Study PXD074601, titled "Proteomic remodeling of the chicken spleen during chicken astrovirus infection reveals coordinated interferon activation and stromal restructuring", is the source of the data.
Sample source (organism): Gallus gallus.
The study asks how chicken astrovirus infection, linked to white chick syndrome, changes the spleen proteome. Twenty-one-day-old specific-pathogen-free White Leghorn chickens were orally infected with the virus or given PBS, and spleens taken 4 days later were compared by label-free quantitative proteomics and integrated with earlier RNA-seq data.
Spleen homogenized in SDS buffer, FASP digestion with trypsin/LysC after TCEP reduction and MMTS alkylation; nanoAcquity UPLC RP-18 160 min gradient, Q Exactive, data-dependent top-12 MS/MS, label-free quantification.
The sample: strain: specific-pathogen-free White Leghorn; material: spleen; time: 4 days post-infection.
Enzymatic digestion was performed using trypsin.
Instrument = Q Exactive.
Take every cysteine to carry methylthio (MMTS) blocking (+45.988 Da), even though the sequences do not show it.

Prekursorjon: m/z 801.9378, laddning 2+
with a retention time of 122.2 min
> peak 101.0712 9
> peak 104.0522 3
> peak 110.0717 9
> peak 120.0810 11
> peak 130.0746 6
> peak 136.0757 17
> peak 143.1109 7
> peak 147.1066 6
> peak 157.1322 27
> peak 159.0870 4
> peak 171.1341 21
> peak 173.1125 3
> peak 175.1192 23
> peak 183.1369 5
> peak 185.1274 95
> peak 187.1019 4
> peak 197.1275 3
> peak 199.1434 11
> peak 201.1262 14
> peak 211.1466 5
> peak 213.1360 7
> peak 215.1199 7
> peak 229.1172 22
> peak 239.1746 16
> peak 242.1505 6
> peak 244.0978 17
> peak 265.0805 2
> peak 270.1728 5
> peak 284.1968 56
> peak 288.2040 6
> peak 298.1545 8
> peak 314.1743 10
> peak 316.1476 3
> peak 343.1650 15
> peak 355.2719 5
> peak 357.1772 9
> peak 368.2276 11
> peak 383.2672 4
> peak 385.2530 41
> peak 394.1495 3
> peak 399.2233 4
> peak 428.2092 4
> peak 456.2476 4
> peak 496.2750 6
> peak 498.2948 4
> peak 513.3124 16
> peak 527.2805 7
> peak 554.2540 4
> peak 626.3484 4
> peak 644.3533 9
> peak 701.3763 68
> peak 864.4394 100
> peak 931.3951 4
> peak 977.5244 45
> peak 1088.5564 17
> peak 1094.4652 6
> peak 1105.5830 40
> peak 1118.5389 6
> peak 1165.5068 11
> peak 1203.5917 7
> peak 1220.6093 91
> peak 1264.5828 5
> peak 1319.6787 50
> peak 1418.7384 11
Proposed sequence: LAVVDQLYGMQPIR (secure, 99%)
Modified residues: none; Chemical formula: C72H119N19O20S; Precursor mass error: +0.7 ppm; Matched intensity: 75%; Protein match: Asparagine synthetase [glutamine-hydrolyzing] (ASNS, Q5ZJU3); Residues: 50-63; Protein's organism: Gallus gallus; Measured neutral mass: 1601.861 Da; Order taken from the database: L1-A2
Peak assignments:
> peak 101.0712 9 <imm Q>
> peak 104.0522 3 <imm M>
> peak 110.0717 9 <unassigned>
> peak 120.0810 11 <unassigned>
> peak 130.0746 6 <unassigned>
> peak 136.0757 17 <imm Y>
> peak 143.1109 7 <unassigned>
> peak 147.1066 6 <unassigned>
> peak 157.1322 27 <a2>
> peak 159.0870 4 <unassigned>
> peak 171.1341 21 <unassigned>
> peak 173.1125 3 <unassigned>
> peak 175.1192 23 <y1>
> peak 183.1369 5 <unassigned>
> peak 185.1274 95 <b2>
> peak 187.1019 4 <unassigned>
> peak 197.1275 3 <unassigned>
> peak 199.1434 11 <int VV>
> peak 201.1262 14 <unassigned>
> peak 211.1466 5 <unassigned>
> peak 213.1360 7 <unassigned>
> peak 215.1199 7 <unassigned>
> peak 229.1172 22 <unassigned>
> peak 239.1746 16 <unassigned>
> peak 242.1505 6 <int QL>
> peak 244.0978 17 <unassigned>
> peak 265.0805 2 <unassigned>
> peak 270.1728 5 <unassigned>
> peak 284.1968 56 <b3>
> peak 288.2040 6 <y2>
> peak 298.1545 8 <unassigned>
> peak 314.1743 10 <unassigned>
> peak 316.1476 3 <unassigned>
> peak 343.1650 15 <unassigned>
> peak 355.2719 5 <a4>
> peak 357.1772 9 <int DQL>
> peak 368.2276 11 <y3-NH3>
> peak 383.2672 4 <b4>
> peak 385.2530 41 <y3>
> peak 394.1495 3 <unassigned>
> peak 399.2233 4 <unassigned>
> peak 428.2092 4 <unassigned>
> peak 456.2476 4 <int VDQL>
> peak 496.2750 6 <unassigned>
> peak 498.2948 4 <b5>
> peak 513.3124 16 <y4>
> peak 527.2805 7 <unassigned>
> peak 554.2540 4 <unassigned>
> peak 626.3484 4 <b6>
> peak 644.3533 9 <y5>
> peak 701.3763 68 <y6>
> peak 864.4394 100 <y7>
> peak 931.3951 4 <unassigned>
> peak 977.5244 45 <y8>
> peak 1088.5564 17 <y9-NH3>
> peak 1094.4652 6 <unassigned>
> peak 1105.5830 40 <y9>
> peak 1118.5389 6 <unassigned>
> peak 1165.5068 11 <unassigned>
> peak 1203.5917 7 <y10-NH3>
> peak 1220.6093 91 <y10>
> peak 1264.5828 5 <unassigned>
> peak 1319.6787 50 <y11>
> peak 1418.7384 11 <y12>